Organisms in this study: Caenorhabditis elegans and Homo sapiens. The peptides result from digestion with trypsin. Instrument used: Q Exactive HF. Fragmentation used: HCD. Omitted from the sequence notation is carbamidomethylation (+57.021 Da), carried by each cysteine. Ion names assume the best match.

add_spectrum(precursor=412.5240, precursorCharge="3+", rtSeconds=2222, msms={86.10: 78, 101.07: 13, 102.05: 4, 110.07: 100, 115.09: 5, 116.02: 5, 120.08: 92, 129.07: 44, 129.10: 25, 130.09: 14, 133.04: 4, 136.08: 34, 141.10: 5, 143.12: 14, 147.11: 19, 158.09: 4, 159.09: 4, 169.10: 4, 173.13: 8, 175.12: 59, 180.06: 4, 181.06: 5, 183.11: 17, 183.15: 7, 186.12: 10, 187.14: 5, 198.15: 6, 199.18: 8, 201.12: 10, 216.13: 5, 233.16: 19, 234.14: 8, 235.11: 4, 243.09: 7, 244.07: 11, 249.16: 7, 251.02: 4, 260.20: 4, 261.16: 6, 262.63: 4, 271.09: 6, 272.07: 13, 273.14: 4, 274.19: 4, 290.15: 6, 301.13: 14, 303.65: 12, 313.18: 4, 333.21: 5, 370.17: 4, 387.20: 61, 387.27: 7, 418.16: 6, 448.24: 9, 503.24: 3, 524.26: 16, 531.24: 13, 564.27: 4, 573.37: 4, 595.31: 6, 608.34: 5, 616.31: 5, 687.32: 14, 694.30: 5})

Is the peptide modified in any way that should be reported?
No modification to report.

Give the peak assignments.
175.12  y1 +R
290.15  y2 +D
387.20  y3 +P
524.26  y4 +H
262.63  y4++
687.32  y5 +Y
158.09  y1-NH3
370.17  y3-NH3
271.09  b2-H2O
272.07  b2-NH3
418.16  b3-H2O
694.30  b5-H2O
101.07  a1
233.16  internal-FL-CO
261.16  internal-FL
301.13  internal-YH
86.10  imm L/I
110.07  imm H
120.08  imm F
133.04  imm C(cam)
136.08  imm Y

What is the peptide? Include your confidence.
QCFLYHPDR
Estimated probability: 0.99

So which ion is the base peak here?
The peak at m/z 110.07 is the ion imm H, which here means the immonium ion of histidine.